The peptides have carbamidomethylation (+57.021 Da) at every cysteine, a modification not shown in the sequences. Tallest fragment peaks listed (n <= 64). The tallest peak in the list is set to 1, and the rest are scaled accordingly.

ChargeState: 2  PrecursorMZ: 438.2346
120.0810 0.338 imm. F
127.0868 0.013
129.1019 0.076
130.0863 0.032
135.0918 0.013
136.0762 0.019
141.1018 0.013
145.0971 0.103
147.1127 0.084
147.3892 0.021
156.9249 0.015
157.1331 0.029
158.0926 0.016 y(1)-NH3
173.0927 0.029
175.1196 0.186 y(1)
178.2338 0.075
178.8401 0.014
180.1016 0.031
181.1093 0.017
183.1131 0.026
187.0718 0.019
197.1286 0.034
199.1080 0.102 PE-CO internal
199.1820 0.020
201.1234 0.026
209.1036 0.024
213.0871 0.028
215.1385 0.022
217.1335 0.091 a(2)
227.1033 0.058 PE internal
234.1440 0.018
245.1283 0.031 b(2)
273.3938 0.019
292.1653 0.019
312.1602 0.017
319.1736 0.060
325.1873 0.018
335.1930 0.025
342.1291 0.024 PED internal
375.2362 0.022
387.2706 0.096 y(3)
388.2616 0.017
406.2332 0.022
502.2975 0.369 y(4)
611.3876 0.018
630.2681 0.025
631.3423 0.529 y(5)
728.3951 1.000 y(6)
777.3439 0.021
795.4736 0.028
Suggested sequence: FPEDVIR (prob. 95%)
Modified residues: none
Formula: C40H62N10O12
Matched intensity: 72%
Cleavages seen: 5 of 6
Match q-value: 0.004

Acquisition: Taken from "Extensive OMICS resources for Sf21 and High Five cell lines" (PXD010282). The study covers Spodoptera frugiperda and Trichoplusia ni. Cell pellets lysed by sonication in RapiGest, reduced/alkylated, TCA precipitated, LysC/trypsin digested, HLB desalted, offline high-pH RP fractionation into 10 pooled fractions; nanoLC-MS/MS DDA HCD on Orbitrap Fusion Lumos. Experimental condition: strain: High Five; material: cells; extract: tryptic peptides, high pH reversed-phase prefractionated; method: MaxQuant Andromeda peak list, HCD FTMS. The digestion used trypsin. Fragments with a clear isotope pattern were recalculated as singly charged ions.